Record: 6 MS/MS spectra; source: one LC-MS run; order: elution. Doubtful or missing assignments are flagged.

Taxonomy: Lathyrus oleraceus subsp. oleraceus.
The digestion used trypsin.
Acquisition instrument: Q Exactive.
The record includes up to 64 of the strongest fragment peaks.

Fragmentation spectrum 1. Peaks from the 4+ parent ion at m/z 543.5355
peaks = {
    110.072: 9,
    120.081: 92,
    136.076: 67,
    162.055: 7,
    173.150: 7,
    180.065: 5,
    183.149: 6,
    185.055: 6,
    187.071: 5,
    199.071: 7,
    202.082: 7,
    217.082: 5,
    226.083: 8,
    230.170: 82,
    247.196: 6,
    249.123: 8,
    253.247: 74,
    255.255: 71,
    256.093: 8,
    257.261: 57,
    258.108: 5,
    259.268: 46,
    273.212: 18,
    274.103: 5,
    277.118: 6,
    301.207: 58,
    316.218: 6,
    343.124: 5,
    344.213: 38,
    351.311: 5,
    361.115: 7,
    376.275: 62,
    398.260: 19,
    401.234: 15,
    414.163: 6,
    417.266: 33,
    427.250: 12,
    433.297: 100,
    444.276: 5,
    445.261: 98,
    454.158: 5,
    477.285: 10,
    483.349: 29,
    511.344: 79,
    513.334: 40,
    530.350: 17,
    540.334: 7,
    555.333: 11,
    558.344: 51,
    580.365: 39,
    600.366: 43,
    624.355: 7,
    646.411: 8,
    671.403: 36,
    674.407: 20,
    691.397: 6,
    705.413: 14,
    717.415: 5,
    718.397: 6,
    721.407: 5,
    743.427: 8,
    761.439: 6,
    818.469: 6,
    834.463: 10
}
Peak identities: y1 = 376.275, y2 = 513.334, y3 = 600.366, y4 = 671.403, y5 = 818.469, y6(2+) = 445.261, int(DAA) = 258.108, immonium H = 110.072, immonium F = 120.081, cleaved tag = 230.170
Candidate: [TMT6plex]-GTIFENGM[Oxidation]DAAFASHK[TMT6plex] with an M+1 precursor
Match probability: 55%
Also possible: [TMT6plex]-GTIFEN[Deamidated]GM[Oxidation]DAAFASHK[TMT6plex] [15%]
The extra dalton could be deamidation or an isotope peak.

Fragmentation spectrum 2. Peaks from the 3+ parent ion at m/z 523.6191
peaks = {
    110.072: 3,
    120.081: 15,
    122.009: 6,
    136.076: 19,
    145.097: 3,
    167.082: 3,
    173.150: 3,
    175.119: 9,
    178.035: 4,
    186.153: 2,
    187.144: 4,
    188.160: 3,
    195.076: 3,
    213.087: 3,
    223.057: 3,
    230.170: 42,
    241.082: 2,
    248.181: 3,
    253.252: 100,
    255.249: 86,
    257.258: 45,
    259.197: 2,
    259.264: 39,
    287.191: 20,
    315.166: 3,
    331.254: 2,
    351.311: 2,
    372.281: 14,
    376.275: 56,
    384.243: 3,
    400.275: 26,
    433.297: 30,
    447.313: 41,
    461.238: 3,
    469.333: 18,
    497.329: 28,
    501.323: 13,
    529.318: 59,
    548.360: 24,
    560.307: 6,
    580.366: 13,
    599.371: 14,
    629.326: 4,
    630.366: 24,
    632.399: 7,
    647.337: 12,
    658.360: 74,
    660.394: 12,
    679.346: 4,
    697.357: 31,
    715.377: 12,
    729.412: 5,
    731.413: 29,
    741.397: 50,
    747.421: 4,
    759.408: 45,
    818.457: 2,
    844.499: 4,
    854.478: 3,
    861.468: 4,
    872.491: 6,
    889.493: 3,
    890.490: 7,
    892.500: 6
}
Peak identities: y1 = 376.275, y2 = 447.313, y3 = 548.360, y4 = 697.357, b1 = 287.191, b2 = 400.275, b3 = 529.318, b4 = 658.360, b5 = 759.408, b6 = 872.491, y4-18 = 679.346, b5-18 = 741.397, b6-18 = 854.478, a1 = 259.197, a2 = 372.281, a3 = 501.323, a4 = 630.366, a5 = 731.413, a6 = 844.499, cleaved tag = 230.170
Candidate: [+229.1629]-GLEETIC[+45.9877]TAK[+229.1629]
Match probability: 90%
Protein's organism: Pisum sativum

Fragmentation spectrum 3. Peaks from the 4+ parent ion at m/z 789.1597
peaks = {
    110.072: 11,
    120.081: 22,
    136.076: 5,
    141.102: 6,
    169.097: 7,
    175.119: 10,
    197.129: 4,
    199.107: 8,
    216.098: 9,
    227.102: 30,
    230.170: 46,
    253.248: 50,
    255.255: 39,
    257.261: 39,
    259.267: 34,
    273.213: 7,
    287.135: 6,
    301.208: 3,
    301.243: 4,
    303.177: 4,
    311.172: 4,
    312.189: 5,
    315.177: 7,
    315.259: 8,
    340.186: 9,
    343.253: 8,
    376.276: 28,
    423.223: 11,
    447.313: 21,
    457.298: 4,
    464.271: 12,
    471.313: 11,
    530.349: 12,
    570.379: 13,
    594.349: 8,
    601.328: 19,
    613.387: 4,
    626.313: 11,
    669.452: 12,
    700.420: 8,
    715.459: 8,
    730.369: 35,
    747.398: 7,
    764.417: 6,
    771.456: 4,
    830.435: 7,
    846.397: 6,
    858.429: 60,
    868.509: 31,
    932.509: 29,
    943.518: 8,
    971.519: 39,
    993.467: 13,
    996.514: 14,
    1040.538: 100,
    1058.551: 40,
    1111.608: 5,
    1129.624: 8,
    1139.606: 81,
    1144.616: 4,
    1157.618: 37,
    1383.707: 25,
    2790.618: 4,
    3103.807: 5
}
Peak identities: y1 = 376.276, y2 = 447.313, y3 = 594.349, y7 = 996.514, b1 = 301.208, b2 = 464.271, b3 = 601.328, b4 = 730.369, b5 = 858.429, b6 = 971.519, b7 = 1058.551, b8 = 1157.618, b10 = 1383.707, y3-64 = 530.349, b7-18 = 1040.538, b8-18 = 1139.606, b15-18(2+) = 932.509, a1 = 273.213, a5 = 830.435, a6 = 943.518, a8 = 1129.624, int(VP) = 197.129, int(PE-28) = 199.107, int(TN) = 216.098, int(PE) = 227.102, int(TNA) = 287.135, int(PEI) = 340.186, int(PEITNA) = 626.313, immonium H = 110.072, immonium F = 120.081, immonium Y = 136.076, cleaved tag = 230.170
Candidate: [TMT6plex]-AYHEQISVPEITNAVFEPSSMM[Oxidation]AK[TMT6plex]
Match probability: 90%
PTMs: a TMT 6/10/11-plex tag on the N-terminus, oxidation on M22 and a TMT 6/10/11-plex tag on K24 | Calculated monoisotopic mass: 3152.5928 Da | Bonds covered: 13 of 23 | Residues the ladder does not order: P9-E10, I11-E17, P18-M21

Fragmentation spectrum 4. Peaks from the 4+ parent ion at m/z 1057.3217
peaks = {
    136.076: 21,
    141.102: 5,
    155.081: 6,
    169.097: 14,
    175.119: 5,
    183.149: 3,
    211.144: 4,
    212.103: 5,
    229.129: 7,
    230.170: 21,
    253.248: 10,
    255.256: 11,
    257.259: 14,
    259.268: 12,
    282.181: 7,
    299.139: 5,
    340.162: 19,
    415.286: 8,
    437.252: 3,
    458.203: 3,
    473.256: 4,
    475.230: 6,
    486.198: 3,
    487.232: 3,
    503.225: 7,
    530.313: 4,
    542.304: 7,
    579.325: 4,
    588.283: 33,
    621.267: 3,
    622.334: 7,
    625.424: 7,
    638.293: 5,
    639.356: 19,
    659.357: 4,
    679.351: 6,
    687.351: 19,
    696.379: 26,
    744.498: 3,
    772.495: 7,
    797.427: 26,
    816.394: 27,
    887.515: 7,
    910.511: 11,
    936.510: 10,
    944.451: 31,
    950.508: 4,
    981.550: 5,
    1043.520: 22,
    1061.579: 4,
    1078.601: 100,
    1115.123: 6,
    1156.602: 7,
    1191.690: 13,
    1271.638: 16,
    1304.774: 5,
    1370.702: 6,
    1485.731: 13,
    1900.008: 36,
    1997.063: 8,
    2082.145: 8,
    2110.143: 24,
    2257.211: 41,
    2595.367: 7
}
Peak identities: y1 = 175.119, y10(2+) = 579.325, y12(2+) = 696.379, y29(3+) = 1156.602, b7 = 887.515, y4-18(2+) = 229.129, cleaved tag = 230.170
Candidate: [TMT6plex]-SAVIASESELVK[TMT6plex]IFRPASSSSDNSFRLELGNVSNR with an M+1 precursor
Match probability: 25%
Also possible: [TMT6plex]-FLTNHSTLHLC[Methylthio]INLSFLPTTNPSIQPTSPMAPTK[TMT6plex] [5%]
More than one sequence is compatible with the scan.

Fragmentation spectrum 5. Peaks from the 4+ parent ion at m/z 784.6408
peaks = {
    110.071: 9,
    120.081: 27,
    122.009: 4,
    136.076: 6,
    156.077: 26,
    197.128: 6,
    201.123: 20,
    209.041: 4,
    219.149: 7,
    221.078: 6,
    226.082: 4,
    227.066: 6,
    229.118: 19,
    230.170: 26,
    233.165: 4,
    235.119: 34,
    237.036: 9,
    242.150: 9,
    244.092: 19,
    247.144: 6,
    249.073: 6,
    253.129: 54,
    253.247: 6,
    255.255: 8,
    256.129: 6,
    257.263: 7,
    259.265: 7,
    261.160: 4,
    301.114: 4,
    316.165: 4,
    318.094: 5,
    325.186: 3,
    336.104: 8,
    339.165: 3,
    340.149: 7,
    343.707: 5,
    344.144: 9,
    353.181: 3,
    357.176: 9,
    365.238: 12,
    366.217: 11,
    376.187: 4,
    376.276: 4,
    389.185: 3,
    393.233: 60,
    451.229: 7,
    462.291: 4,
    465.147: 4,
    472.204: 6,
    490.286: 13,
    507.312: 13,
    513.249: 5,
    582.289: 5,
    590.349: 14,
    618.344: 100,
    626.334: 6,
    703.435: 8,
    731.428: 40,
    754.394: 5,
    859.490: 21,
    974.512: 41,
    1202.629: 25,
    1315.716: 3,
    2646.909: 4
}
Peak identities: y1 = 156.077, y2 = 253.129, y3 = 366.217, y4 = 513.249, y5 = 626.334, y7 = 754.394, b1 = 393.233, b2 = 490.286, b3 = 618.344, b4 = 731.428, b5 = 859.490, b6 = 974.512, b8 = 1202.629, b9 = 1315.716, y2-18 = 235.119, a1 = 365.238, a2 = 462.291, a3 = 590.349, a4 = 703.435, int(DL-28) = 201.123, int(SC[+45.9877]-28) = 209.041, int(FV-28) = 219.149, int(C[+45.9877]V-28) = 221.078, int(DL) = 229.118, int(LF-28) = 233.165, int(SC[+45.9877]) = 237.036, int(QL) = 242.150, int(QD) = 244.092, int(FV) = 247.144, int(C[+45.9877]V) = 249.073, int(LF) = 261.160, int(NEG) = 301.114, int(VSC[+45.9877]-18) = 318.094, int(VSC[+45.9877]) = 336.104, int(DLD) = 344.144, int(LQD) = 357.176, int(DLF) = 376.187, int(GALM[+15.9949]) = 389.185, int(SC[+45.9877]VE) = 465.147, int(QDLD) = 472.204, int(PQLQD) = 582.289, immonium H = 110.071, immonium F = 120.081, immonium Y = 136.076, cleaved tag = 230.170
Candidate: [+229.1629]-YPQLQDLDLFVSC[+45.9877]VEINEGALM[+15.9949]LPH
Match probability: 90%

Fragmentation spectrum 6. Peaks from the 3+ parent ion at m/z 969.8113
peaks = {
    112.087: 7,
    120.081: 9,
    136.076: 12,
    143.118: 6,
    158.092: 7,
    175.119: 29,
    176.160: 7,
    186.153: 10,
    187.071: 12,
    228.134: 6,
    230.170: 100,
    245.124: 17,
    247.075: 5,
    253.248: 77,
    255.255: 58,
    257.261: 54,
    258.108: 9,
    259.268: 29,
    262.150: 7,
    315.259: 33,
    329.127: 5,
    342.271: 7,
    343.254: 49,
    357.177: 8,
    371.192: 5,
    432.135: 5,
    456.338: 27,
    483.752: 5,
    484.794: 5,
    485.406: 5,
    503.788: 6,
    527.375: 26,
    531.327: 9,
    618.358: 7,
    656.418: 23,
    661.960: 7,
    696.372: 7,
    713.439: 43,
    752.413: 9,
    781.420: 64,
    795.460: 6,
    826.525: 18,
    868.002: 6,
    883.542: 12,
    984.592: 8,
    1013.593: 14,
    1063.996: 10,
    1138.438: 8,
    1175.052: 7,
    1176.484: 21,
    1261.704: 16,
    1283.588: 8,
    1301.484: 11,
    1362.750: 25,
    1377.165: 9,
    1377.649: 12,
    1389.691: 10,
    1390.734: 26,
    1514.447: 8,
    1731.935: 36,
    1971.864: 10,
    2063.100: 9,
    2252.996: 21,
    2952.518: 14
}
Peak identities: y1 = 175.119, y2 = 262.150, y5 = 531.327, y6 = 618.358, y7 = 781.420, y10 = 1176.484, b1 = 343.254, b2 = 456.338, b3 = 527.375, b4 = 656.418, b5 = 713.439, b6 = 826.525, b7 = 883.542, b10 = 1261.704, b11 = 1390.734, b14 = 1731.935, y1-17 = 158.092, y2-17 = 245.124, a1 = 315.259, a11 = 1362.750, int(EG) = 187.071, int(VQ) = 228.134, int(DM) = 247.075, int(QE) = 258.108, int(VQE) = 357.177, int(QEI) = 371.192, immonium R-17 = 112.087, immonium Y = 136.076, cleaved tag = 230.170
Candidate: [TMT6plex]-ILAEGIGEVQEIIDMC[Methylthio]DYSVGLSR with a sodium ion in place of a proton (+21.982 Da) (unlocalised)
Match probability: 40%